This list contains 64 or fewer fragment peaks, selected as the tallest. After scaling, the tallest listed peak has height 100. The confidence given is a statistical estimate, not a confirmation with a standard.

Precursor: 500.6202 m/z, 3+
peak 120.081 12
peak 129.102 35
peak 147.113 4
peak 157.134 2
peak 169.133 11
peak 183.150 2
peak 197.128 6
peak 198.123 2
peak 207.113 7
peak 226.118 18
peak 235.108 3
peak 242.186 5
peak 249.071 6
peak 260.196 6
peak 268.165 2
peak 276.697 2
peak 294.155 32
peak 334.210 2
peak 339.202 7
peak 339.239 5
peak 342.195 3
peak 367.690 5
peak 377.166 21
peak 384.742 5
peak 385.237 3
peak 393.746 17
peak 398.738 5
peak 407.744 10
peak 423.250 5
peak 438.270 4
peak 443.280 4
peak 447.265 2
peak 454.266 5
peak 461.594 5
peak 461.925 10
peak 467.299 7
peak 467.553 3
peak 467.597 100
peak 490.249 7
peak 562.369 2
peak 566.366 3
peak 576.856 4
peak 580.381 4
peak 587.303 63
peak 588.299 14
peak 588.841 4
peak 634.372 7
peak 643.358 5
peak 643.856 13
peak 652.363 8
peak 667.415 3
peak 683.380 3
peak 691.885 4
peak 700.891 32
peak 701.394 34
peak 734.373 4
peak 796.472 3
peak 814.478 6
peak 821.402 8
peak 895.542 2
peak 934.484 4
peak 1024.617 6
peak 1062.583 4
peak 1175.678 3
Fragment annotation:
m/z 249.071: y2 +DD
m/z 377.166: y3 +K
m/z 490.249: y4 +I
m/z 587.303: y5 +P
m/z 294.155: y5^2
m/z 734.373: y6 +F
m/z 367.690: y6^2
m/z 821.402: y7 +S
m/z 934.484: y8 +I
m/z 1062.583: y9 +K
m/z 652.363: y11^2 +QL
m/z 700.891: y12^2 +P
m/z 467.597: y12^3
m/z 197.128: b2 +VP
m/z 438.270: b4 +QL
m/z 566.366: b5 +K
m/z 643.358: y11-H2O^2
m/z 643.856: y11-NH3^2
m/z 691.885: y12-H2O^2
m/z 895.542: b8-H2O
m/z 169.133: a2
m/z 198.123: internal PQ-CO
m/z 207.113: internal SF-CO
m/z 226.118: internal PQ
m/z 235.108: internal SF
m/z 242.186: internal LK
m/z 339.202: internal PQL
m/z 339.239: internal PIK
m/z 454.266: internal PIKD
m/z 467.299: internal PQLK
m/z 580.381: internal PQLKI
m/z 667.415: internal PQLKIS
m/z 120.081: imm. F
m/z 701.394: y12^2 13C
Candidate: VPQLKISFPIKDD, 0.99
Modified residues: none | Monoisotopic mass: 1498.8395 Da | Precursor error: -0.5 ppm | Intensity explained: 71% | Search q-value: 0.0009 | Protein: Putative 2C-like protein phosphatase (PA4673.14, C6JW52) | Residues: 353-365 | Protein's organism: Pseudomonas aeruginosa | Observed mass: 1498.839 Da | Order not shown by the fragments: Q3-L4

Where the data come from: In terms of species, the sample is from Pseudomonas aeruginosa PAO1. Cleaved with trypsin. Setup: Q Exactive HF, HCD.